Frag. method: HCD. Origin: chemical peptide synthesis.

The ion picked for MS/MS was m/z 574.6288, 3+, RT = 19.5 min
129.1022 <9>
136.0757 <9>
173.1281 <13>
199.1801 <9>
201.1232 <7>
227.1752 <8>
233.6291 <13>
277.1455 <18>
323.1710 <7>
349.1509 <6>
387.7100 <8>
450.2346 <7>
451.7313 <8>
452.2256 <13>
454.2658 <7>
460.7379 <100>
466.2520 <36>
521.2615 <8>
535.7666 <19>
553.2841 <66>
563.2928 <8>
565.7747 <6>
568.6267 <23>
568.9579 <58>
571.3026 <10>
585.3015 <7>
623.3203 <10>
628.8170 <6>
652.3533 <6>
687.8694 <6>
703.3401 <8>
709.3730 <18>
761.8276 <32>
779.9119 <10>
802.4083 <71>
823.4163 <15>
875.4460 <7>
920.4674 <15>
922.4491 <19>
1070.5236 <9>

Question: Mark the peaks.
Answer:
y4	466.2520
y4^2+	233.6291
y5	553.2841
y5^2+	277.1455
y6	652.3533
y7	709.3730
y8	823.4163
y9	920.4674
y9^2+	460.7379
y12^2+	623.3203
y15^2+	779.9119
b3	349.1509
b6	703.3401
b7	802.4083
b8^2+	450.2346
b10	1070.5236
b10^2+	535.7666
b11^2+	585.3015
b12^2+	628.8170
y9-H2O^2+	451.7313
y9-NH3^2+	452.2256
parent-H2O^3+	568.6267
parent-NH3^3+	568.9579
KPEV internal	454.2658
imm(Y)	136.0757

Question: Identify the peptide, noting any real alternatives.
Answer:
* YGQKPEVPNGVSPGHR (99%)

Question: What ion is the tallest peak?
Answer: That peak, m/z 460.7379, is y9^2+: the last 9 residues (PNGVSPGHR), charge 2+.